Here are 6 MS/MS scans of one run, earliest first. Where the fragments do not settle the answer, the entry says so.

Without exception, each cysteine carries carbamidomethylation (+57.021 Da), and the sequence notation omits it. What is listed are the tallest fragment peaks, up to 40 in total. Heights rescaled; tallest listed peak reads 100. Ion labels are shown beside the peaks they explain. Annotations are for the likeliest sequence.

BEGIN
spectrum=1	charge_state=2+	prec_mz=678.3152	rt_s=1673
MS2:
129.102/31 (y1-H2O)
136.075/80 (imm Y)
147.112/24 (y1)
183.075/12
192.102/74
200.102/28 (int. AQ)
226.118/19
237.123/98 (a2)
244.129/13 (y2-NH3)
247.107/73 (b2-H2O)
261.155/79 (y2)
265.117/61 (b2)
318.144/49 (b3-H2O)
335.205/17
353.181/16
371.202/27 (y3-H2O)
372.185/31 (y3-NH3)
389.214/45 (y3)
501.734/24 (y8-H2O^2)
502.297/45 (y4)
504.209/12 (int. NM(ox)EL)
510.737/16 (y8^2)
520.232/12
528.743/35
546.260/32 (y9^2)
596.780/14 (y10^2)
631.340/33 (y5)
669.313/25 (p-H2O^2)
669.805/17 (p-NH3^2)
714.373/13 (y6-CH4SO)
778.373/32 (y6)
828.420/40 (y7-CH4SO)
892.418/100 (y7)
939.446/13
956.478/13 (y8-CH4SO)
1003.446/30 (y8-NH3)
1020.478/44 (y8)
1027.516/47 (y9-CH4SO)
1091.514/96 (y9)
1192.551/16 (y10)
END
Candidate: YTAQNM(ox)ELQNK (confident, 99%)
Modifications: oxidation on M6 | Elemental formula: C56H90N16O21S | Protein: Cyclic AMP-responsive element-binding protein 3 (CREB3, O43889) | Taxon: Homo sapiens

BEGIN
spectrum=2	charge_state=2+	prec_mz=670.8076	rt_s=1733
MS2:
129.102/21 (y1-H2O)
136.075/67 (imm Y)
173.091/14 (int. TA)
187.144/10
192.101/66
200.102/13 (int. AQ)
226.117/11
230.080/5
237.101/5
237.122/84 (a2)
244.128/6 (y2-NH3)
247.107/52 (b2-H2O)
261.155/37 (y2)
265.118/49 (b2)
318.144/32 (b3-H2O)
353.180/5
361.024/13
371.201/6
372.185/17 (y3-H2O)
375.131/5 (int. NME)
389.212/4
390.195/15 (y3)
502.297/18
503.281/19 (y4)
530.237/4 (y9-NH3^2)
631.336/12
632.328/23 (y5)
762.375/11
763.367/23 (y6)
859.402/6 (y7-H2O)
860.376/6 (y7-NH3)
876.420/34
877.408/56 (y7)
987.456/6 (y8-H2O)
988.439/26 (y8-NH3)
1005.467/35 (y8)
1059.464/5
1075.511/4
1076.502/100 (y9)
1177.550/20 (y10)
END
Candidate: YTAQNMELQ(deam)NK (possible, 50%); YTAQN(deam)MELQNK (possible, 40%); YTAQ(deam)NMELQNK (unlikely, 10%)
Too few site-determining ions to place the modification firmly.
Protein: Cyclic AMP-responsive element-binding protein 3 (CREB3, O43889) | Taxon: Homo sapiens

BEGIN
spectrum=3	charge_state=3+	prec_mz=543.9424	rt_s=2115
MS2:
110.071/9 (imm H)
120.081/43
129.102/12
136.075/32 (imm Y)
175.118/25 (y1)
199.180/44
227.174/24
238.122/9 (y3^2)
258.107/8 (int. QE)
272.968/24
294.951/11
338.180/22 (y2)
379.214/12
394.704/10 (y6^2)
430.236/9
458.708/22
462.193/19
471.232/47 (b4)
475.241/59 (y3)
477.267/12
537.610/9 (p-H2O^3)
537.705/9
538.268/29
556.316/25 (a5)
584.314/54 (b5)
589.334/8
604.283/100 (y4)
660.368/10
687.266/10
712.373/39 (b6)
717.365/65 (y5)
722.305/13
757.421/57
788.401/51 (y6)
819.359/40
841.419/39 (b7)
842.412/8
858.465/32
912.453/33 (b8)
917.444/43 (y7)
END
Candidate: ERGQLQEAIEHYR selected as M+1 (probable, 90%)
Modifications: none | Elemental formula: C69H109N23O23 | Protein: UDP-N-acetylglucosamine--peptide N-acetylglucosaminyltransferase 110 kDa subunit (OGT, O15294) | Taxon: Homo sapiens

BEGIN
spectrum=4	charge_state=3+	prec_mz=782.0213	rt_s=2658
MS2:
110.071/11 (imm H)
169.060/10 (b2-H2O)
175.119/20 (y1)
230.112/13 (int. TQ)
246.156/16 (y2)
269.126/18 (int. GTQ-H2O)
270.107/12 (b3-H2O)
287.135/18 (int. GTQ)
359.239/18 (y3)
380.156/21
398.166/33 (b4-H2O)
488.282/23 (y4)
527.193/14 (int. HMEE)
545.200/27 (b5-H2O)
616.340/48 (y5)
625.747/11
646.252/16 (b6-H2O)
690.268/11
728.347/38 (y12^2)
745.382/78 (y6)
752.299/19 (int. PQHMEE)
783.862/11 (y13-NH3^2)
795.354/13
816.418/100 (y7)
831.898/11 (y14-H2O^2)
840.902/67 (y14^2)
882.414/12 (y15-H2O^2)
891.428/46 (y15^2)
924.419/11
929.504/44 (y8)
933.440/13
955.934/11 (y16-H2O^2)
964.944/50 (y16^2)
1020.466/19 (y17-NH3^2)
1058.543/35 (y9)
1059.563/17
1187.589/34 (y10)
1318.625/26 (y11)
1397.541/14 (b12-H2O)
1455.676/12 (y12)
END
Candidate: EGTQM(ox)TPQHMEELAEQEIAR (confident, 99%)
Modifications: oxidation on M5 | Elemental formula: C95H154N28O37S2 | Protein: Cyclic AMP-responsive element-binding protein 3 (CREB3, O43889) | Taxon: Homo sapiens

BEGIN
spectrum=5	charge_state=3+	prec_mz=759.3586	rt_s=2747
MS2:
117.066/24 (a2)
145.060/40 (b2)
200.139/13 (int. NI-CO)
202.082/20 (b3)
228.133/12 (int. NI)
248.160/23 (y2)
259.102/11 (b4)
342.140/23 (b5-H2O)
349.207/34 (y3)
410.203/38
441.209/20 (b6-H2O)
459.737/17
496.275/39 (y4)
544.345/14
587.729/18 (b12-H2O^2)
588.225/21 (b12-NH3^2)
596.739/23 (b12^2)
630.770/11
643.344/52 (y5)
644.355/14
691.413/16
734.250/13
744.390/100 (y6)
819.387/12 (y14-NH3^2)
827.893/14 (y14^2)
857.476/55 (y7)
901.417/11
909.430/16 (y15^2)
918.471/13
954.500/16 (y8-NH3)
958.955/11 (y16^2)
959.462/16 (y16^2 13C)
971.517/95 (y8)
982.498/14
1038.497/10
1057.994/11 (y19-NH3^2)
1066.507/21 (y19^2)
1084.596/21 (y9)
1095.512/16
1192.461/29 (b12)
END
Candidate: SGGGTVYHDM(ox)GNINLTFFTTK (confident, 99%)
Modifications: oxidation on M10 | Elemental formula: C100H150N26O33S | Protein: Lipoyl amidotransferase LIPT1, mitochondrial (LIPT1, Q9Y234) | Taxon: Homo sapiens

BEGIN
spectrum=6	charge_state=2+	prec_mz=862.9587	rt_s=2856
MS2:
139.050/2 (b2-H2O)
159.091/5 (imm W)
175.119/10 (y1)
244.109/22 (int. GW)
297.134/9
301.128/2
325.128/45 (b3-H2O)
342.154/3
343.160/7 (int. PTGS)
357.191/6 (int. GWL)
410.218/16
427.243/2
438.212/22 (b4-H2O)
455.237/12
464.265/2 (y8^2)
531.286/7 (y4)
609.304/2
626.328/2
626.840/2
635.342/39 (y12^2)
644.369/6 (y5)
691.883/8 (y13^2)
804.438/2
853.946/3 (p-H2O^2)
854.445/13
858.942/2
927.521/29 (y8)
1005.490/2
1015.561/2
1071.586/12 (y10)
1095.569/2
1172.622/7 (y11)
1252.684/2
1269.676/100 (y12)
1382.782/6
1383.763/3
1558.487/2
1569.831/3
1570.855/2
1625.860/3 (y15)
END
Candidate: (ac)-GGWLPTGSPSVILQDR (probable, 90%)
Modifications: acetylation on the N-terminus | Elemental formula: C77H121N21O24 | Protein: Cyclic AMP-responsive element-binding protein 3 (CREB3, O43889) | Taxon: Homo sapiens

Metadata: The analysed material came from Homo sapiens. The protein sample was treated with trypsin for digestion. Ion dissociation was performed by HCD.